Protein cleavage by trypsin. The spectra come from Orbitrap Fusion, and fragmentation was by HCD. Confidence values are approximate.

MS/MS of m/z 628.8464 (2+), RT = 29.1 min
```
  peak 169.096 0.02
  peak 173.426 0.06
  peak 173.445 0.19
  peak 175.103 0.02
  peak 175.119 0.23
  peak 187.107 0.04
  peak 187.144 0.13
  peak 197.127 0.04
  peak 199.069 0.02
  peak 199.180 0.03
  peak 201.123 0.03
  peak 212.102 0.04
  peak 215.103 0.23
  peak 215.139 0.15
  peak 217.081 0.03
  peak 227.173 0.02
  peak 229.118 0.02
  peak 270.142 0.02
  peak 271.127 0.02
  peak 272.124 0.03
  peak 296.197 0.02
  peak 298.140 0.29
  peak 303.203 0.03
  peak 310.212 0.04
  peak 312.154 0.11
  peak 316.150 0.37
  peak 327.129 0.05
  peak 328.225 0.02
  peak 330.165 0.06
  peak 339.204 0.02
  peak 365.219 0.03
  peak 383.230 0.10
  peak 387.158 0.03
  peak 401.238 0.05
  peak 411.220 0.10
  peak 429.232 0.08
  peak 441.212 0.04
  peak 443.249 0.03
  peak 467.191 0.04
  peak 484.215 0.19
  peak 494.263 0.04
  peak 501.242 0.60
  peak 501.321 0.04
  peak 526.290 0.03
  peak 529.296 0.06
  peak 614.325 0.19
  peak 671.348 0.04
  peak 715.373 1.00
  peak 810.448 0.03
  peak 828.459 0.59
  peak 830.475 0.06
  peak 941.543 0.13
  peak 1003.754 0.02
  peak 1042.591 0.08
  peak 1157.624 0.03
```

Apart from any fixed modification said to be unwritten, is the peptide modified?
No, there is none to report.

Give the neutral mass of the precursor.
A neutral mass of 1255.678 Da follows from (m/z − 1.00728) × 2.

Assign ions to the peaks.
175.119 is y1; 187.107 is a2; 187.144 is int TL-CO; 197.127 is int TL-H2O; 212.102 is int PN; 215.103 is b2; 215.139 is int TL; 217.081 is int DT; 298.140 is b3-H2O; 310.212 is int TLI-H2O; 312.154 is int DTL-H2O; 316.150 is b3; 327.129 is int PND; 328.225 is int TLI; 330.165 is int DTL; 387.158 is y3-NH3; 401.238 is a4; 411.220 is b4-H2O; 429.232 is b4; 443.249 is int DTLI; 484.215 is y4-NH3; 501.242 is y4; 614.325 is y5; 715.373 is y6; 810.448 is y7-H2O; 828.459 is y7; 941.543 is y8; 1042.591 is y9; 1157.624 is y10

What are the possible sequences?
VDTLITIPNDR
Probability: 99%
Competing matches: none close

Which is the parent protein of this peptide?
Cell division protein FtsZ (ftsZ, Q182X9), residues 159 to 169.

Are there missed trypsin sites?
Zero missed sites.